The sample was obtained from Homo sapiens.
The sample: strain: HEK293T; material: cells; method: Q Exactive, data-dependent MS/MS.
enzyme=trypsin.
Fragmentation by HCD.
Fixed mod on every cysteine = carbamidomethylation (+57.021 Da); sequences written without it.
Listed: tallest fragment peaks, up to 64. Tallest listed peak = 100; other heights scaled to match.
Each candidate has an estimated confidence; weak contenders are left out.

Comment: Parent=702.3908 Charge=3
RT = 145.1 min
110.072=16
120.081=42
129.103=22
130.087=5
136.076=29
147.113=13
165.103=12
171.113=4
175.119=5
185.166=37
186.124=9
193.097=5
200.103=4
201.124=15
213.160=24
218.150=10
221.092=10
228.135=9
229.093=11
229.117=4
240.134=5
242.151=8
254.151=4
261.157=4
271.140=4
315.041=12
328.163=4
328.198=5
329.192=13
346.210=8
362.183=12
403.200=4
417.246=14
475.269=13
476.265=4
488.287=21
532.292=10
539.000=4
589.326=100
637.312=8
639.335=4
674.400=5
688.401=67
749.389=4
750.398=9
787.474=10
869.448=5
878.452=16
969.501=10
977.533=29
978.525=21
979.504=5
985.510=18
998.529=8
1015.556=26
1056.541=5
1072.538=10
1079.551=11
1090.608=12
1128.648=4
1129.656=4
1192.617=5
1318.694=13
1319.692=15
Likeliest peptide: (pyro)-QKYPHLQVIGGNVVTAAQAK, 99%
Modifications: cyclisation to pyroglutamate on the N-terminus | Elemental formula: C95H153N27O27 | Share of listed intensity explained: 70% | Taxon: Homo sapiens
Explained peaks:
y1 147.113
y2 218.150
y3 346.210
y4 417.246
y5 488.287
y6 589.326
y7 688.401
y8 787.474
y11 1015.556
y12 1128.648
b2 240.134
b3 403.200
b5 637.312
b6 750.398
b7 878.452
b8 977.533
b9 1090.608
b12 1318.694
y1-18 129.103
y1-17 130.087
y2-17 201.124
y3-18 328.198
y11-17 998.529
b3-18(2+) 193.097
internal-IG 171.113
internal-VI-28 185.166
internal-AQ 200.103
internal-VI 213.160
internal-QV 228.135
internal-GGN 229.093
internal-LQ 242.151
internal-GNV 271.140
internal-GGNV 328.163
internal-PHLQ 476.265
imm. H 110.072
imm. Y 136.076
y12+i 1129.656
b12+i 1319.692